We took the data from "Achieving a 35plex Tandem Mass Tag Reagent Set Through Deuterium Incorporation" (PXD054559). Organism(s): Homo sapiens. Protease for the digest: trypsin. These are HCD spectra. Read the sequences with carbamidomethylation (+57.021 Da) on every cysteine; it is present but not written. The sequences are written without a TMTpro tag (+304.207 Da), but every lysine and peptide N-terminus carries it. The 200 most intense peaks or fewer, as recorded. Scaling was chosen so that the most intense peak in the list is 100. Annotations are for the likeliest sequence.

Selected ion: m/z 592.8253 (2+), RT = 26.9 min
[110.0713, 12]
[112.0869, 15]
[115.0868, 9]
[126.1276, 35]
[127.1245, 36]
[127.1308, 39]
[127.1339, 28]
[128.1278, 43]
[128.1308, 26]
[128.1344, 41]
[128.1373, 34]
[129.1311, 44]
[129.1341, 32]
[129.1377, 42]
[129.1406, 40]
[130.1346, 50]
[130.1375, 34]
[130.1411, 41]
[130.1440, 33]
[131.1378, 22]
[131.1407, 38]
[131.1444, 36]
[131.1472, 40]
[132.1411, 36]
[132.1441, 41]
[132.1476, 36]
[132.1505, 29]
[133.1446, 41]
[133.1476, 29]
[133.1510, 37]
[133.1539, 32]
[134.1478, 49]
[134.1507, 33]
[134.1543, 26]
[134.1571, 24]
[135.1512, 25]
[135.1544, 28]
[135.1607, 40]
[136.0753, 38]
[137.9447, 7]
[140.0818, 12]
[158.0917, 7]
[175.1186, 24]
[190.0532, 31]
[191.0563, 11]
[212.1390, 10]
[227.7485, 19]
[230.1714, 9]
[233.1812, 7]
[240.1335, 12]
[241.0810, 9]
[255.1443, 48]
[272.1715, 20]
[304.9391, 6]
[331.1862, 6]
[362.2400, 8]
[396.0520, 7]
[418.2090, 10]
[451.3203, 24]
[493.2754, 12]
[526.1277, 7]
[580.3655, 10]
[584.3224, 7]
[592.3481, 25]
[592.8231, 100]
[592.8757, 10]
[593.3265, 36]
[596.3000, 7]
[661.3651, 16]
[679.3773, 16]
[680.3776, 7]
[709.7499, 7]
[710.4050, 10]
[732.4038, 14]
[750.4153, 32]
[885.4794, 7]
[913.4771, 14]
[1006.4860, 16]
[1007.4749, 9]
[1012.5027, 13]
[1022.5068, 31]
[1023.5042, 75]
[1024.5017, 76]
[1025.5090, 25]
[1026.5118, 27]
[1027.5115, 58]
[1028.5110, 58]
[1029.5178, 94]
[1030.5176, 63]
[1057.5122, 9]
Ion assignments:
y1: 175.1186
y2: 272.1715
b1: 362.2400
b2: 493.2754
b4: 679.3773
b5: 750.4153
b6: 913.4771
y1-NH3: 158.0917
y2-NH3: 255.1443
y3-NH3: 418.2090
b4-H2O: 661.3651
b5-H2O: 732.4038
a6: 885.4794
p++: 592.8231
imm R-NH3: 112.0869
imm Y: 136.0753
tag reporter: 126.1276
tag reporter: 127.1245
tag reporter: 127.1308
tag reporter: 127.1339
tag reporter: 128.1278
tag reporter: 128.1308
tag reporter: 128.1344
tag reporter: 128.1373
tag reporter: 129.1311
tag reporter: 129.1341
tag reporter: 129.1377
tag reporter: 129.1406
tag reporter: 130.1346
tag reporter: 130.1375
tag reporter: 130.1411
tag reporter: 130.1440
tag reporter: 131.1378
tag reporter: 131.1407
tag reporter: 131.1444
tag reporter: 131.1472
tag reporter: 132.1411
tag reporter: 132.1441
tag reporter: 132.1476
tag reporter: 132.1505
tag reporter: 133.1446
tag reporter: 133.1476
tag reporter: 133.1510
tag reporter: 133.1539
tag reporter: 134.1478
tag reporter: 134.1507
tag reporter: 134.1543
tag reporter: 134.1571
tag reporter: 135.1512
tag reporter: 135.1544
tag reporter: 135.1607
p++ isotope: 593.3265
b4 isotope: 680.3776
ID: GMVSAYPR [secure, 99%]
Matched intensity: 67%
Protein match: DNA replication licensing factor MCM4 (MCM4, P33991)
Position in protein: 725-732
Taxon: Homo sapiens
Stretches of unproven order: V3-S4